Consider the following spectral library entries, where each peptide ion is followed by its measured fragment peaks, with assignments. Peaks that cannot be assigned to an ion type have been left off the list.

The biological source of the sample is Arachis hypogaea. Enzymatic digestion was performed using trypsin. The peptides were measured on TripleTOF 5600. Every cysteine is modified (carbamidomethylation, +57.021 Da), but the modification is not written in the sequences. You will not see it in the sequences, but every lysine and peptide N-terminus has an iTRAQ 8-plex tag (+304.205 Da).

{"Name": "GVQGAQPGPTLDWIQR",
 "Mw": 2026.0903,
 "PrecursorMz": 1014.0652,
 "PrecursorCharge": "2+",
 "MZ": [303.17,362.24,416.27,433.31,461.30,589.36,602.35,646.38,717.43,817.49,845.48,1028.56,1182.65,1293.68,1310.71,1425.78,1438.78],
 "h": [12,44,12,17,32,36,76,22,36,22,60,12,100,19,40,28,31],
 "assignment": ["y2","b1","y3","a2","b2","b3","y4","b4","b5","a6","b6","y8","y10","y11-NH3","y11","b12","y13"]}
Probability: 0.99